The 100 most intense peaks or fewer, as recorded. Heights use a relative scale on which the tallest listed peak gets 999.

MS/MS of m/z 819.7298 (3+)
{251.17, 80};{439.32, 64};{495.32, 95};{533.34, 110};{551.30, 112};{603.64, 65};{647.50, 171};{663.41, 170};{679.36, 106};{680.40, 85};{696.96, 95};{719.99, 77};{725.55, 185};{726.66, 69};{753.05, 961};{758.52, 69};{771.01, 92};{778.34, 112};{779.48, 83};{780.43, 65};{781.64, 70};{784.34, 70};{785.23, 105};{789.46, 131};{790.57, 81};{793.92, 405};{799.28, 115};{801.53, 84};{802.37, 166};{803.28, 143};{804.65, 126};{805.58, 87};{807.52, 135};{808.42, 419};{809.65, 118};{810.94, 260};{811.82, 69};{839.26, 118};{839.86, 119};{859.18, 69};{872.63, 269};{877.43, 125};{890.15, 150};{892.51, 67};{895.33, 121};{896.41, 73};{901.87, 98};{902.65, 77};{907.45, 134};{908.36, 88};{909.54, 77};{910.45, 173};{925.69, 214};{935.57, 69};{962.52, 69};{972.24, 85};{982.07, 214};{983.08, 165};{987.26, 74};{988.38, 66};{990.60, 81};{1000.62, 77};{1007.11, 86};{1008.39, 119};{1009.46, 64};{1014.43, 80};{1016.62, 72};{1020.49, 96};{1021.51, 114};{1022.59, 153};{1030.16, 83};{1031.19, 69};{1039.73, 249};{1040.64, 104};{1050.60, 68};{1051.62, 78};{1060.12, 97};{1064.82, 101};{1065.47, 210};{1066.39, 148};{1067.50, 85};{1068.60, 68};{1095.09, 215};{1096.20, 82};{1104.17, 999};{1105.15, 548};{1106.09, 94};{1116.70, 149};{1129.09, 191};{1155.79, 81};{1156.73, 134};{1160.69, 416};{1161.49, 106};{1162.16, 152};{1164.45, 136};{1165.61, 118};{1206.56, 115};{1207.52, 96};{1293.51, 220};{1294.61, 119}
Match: HLEDLAESLGVSGELEDLC(cam)KDK
Confidence: 99%
Mods: carbamidomethylation on C19
Chemical formula: C103H169N27O40S
Bonds covered: 16 of 21
Assignments: 1104.17 = y20^2, 808.42 = b7, 1160.69 = y21^2, 1039.73 = y19^2, 1293.51 = y11, 982.07 = y18^2, 925.69 = y17^2, 1065.47 = b10, 725.55 = y13^2, 647.50 = y11^2, 663.41 = y5, 890.15 = y16^2, 1066.39 = b10 isotope, 1164.45 = b11, 907.45 = y7, 877.43 = b8-H2O, 895.33 = b8, 1008.39 = b9, 1294.61 = y11 isotope, 1165.61 = b11 isotope, 1206.56 = y10, 778.34 = y6, 533.34 = b10^2 or y4-NH3, 679.36 = b6, 1207.52 = y10 isotope, 1020.49 = y8, 495.32 = b4, 696.96 = y12^2, 908.36 = y7 isotope, 251.17 = b2, 896.41 = b8 isotope, 1009.46 = b9 isotope

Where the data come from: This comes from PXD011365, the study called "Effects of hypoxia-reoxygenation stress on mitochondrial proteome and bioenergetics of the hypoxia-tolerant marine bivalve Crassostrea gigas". Source organism: Magallana gigas. Digested with trypsin. Fragment tolerance: 0.5 m/z.